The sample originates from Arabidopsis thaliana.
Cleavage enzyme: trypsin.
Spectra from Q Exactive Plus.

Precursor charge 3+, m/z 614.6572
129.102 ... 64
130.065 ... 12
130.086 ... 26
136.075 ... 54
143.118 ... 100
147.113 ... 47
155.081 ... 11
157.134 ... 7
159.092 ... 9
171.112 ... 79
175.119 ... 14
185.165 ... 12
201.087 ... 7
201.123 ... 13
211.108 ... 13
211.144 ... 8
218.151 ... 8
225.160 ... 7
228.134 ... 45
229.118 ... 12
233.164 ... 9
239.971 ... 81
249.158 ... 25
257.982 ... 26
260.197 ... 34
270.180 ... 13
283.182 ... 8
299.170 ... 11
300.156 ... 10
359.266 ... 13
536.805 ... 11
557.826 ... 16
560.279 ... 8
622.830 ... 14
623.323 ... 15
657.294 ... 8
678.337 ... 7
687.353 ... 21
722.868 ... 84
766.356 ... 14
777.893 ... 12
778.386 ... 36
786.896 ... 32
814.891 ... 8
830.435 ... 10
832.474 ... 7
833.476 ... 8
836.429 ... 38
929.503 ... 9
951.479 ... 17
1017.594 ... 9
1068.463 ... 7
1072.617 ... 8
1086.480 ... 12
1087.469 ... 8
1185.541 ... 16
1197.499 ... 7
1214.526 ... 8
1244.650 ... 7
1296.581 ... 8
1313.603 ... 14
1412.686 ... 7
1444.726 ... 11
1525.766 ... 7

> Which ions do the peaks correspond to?
129.102 y1-18, 130.086 y1-17, 143.118 a2, 147.113 y1, 171.112 b2, 201.087 int AE, 201.123 int DL-28, 228.134 int VQ, 229.118 int DL, 260.197 y2, 270.180 b3, 299.170 int VQA, 359.266 y3, 536.805 y9^2+, 622.830 y11^2+, 678.337 y12-18^2+, 687.353 y12^2+, 722.868 y13^2+, 777.893 y14-18^2+, 778.386 y14-17^2+, 786.896 y14^2+, 836.429 y15^2+, 1244.650 y11, 1444.726 y13

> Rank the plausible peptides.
{"AVVQAEGDLDRAEEVLK": "99%"}

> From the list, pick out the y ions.
y1, y2, y3, y9, y11, y12, y13, y14 and y15.

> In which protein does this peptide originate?
(thale cress) hypothetical protein (At2g26920, A0A7G2ECQ2), residues 239 to 255 (shared; other genes: 2).